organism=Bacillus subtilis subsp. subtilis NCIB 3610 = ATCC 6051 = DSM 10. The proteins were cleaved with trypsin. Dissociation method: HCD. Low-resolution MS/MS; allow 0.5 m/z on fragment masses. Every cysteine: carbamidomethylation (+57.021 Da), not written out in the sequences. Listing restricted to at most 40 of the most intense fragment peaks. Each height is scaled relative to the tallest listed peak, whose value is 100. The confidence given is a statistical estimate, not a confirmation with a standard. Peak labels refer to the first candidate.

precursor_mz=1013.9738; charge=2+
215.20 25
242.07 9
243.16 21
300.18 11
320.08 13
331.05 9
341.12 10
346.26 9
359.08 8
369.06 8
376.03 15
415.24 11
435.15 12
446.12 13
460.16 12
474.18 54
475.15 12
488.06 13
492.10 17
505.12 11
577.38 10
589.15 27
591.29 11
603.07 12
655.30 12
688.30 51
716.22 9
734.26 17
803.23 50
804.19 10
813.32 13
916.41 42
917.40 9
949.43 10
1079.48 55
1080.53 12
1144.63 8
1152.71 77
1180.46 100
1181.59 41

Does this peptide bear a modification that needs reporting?
Nope.

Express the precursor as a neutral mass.
Taking the proton mass 1.00728 off the m/z and then multiplying by 2 gives 2025.933 Da.

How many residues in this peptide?
18 residues.

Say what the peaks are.
215.20 = a2, 243.16 = b2, 300.18 = b3, 346.26 = y3, 415.24 = b4, 474.18 = y4, 475.15 = y4 13C, 589.15 = y5, 591.29 = a6, 688.30 = y6, 716.22 = b7-H2O, 734.26 = b7, 803.23 = y7, 804.19 = y7 13C, 916.41 = y8, 917.40 = y8 13C, 1079.48 = y9, 1080.53 = y9 13C, 1180.46 = y10, 1181.59 = y10 13C

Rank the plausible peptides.
LEGDGFDITYLDVDQNGR (high)

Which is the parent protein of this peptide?
Putative cysteine desulfurase IscS 1 (iscS1, O34599), residues 110 to 127.

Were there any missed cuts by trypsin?
Zero.

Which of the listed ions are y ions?
y3, y4, y5, y6, y7, y8, y9 and y10.